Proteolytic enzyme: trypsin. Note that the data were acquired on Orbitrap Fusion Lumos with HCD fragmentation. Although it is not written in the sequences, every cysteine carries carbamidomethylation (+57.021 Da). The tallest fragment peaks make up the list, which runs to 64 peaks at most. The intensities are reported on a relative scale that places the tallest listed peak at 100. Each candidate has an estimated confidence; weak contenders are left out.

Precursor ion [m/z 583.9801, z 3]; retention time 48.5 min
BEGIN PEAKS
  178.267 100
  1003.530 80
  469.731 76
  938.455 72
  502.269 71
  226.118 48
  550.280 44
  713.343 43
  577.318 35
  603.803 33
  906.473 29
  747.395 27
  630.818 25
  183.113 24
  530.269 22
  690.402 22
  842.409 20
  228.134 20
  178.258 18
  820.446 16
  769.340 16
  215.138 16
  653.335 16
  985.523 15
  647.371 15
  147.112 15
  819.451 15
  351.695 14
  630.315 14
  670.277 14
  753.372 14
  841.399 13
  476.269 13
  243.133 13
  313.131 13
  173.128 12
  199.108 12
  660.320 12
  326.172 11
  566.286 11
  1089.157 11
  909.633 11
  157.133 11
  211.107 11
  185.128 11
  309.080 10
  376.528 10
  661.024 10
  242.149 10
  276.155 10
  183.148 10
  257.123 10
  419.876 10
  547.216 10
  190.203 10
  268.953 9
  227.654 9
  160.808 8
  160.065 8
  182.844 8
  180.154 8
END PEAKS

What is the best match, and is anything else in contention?
FKEQLTPSEITSLEK
Confidence in the match: 0.99

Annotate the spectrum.
1003.530 = y9, 502.269 = y9^2+, 577.318 = y5, 906.473 = y8, 747.395 = b6, 690.402 = y6, 985.523 = y9-H2O, 147.112 = y1, 819.451 = y7, 476.269 = y4, 276.155 = y2

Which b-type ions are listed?
b6.

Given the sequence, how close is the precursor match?
Using the theoretical m/z of 583.9805, one obtains an error of -0.7 ppm.